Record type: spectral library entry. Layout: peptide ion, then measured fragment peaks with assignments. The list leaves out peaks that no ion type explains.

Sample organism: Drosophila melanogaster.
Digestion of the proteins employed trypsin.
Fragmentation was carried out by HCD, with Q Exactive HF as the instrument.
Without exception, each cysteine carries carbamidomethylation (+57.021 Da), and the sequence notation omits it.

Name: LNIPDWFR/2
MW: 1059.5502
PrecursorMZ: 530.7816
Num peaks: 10
86.097 82 L/I immonium
120.081 17 F immonium
175.119 14 y1
211.108 15 b2-NH3
228.134 100 b2
508.267 41 y3
703.314 11 y5-NH3
720.347 94 y5
833.434 11 y6
947.469 9 y7
Conf.: 0.99

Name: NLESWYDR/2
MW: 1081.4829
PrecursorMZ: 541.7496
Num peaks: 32
84.045 5 E-H2O immonium
86.097 51 L/I immonium
87.056 5 a1
88.040 19 D immonium
102.056 9 E immonium
112.088 2 R-NH3 immonium
136.076 8 Y immonium
158.092 2 y1-NH3
159.092 10 W immonium
175.119 37 y1
200.140 100 a2
211.107 11 b2-NH3
215.140 6 int(LE-CO)
228.135 24 b2
243.134 4 int(LE)
246.124 2 int(SW-CO)
273.119 2 y2-NH3
274.121 4 int(SW)
279.096 1 int(YD)
290.146 6 y2
339.169 1 b3-H2O
340.150 5 b3-NH3
357.179 9 b3
385.151 4 int(ESW-H2O)
403.161 1 int(ESW)
436.182 6 y3-NH3
453.210 15 y3
639.290 14 y4
726.322 57 y5
837.354 15 y6-H2O
838.346 8 y6-NH3
855.365 57 y6
Conf.: 0.99

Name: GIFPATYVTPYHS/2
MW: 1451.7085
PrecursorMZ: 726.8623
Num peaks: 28
110.072 44 H immonium
120.081 100 F immonium
136.076 11 Y immonium
141.102 21 int(PA-CO)
143.118 22 a2
169.097 24 int(PA)
171.113 16 b2
201.125 3 int(VT)
217.133 3 int(FP-CO)
225.098 12 y2-H2O
243.109 32 y2
245.129 7 int(FP)
252.134 5 int(PAT-H2O)
270.145 15 int(PAT)
398.180 5 int(PYH)
406.170 4 y3
433.211 8 int(PATY)
485.216 8 y4-H2O
503.226 46 y4
532.279 4 int(PATYV)
559.272 9 y10-H2O^2
604.271 28 y5
703.347 13 y6
718.362 5 p-NH3^2
866.397 14 y7
967.447 23 y8
1038.488 18 y9
1135.548 22 y10
Conf.: 0.99

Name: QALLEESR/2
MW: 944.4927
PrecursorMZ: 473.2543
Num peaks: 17
84.045 4 E-H2O immonium
86.097 100 L/I immonium
101.071 4 a1
102.056 2 E immonium
158.093 4 y1-NH3
172.109 5 a2
175.119 15 y1
182.093 12 b2-H2O
200.104 2 b2
262.151 17 y2
295.176 2 b3-H2O
373.180 2 y3-H2O
391.194 10 y3
464.250 15 p-H2O^2
520.237 16 y4
633.320 18 y5
746.405 12 y6
Conf.: 0.99